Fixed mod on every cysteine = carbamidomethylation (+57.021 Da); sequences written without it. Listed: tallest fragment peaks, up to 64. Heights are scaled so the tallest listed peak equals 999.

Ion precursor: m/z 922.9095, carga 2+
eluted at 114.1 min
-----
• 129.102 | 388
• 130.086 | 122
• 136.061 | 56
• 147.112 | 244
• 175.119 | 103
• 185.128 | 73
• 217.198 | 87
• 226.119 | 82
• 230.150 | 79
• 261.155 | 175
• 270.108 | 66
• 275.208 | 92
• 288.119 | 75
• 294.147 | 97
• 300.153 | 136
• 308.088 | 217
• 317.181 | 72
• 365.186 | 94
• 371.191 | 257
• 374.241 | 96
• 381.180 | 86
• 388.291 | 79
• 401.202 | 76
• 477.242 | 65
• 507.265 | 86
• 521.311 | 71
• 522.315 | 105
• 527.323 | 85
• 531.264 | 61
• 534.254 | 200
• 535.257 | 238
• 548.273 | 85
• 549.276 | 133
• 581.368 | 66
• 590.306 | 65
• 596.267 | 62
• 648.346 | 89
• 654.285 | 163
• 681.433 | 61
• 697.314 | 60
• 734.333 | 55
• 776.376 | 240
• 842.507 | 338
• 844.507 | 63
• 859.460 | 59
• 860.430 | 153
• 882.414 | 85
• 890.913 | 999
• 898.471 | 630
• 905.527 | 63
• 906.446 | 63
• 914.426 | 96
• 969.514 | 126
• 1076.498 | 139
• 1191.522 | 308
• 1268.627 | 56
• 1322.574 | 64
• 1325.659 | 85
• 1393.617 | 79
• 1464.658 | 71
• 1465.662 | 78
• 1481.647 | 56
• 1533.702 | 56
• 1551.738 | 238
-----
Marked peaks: 147.112 y1+ +K; 294.147 y2+ +M[+15.9949]; 381.180 y3+ +S; 654.285 y6+ +MAA; 185.128 b2+ +LA; 1076.498 b9+; 1191.522 b10+ +D; 596.267 b10++; 1322.574 b11+ +M; 1393.617 b12+ +A; 697.314 b12++; 1464.658 b13+ +A; 129.102 y1-H2O+; 130.086 y1-NH3+; 230.150 y2-CH4SO+; 317.181 y3-CH4SO+; 890.913 parent-CH4SO++; 1465.662 b13+ M+1
Proposed sequence: LAEQAERYDDMAASM[+15.9949]K [80%]; LAEQAERYDDMASAM[+15.9949]K [15%]

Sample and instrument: The sample originates from Danio rerio. The digesting enzyme was trypsin. Source instrument: Q Exactive.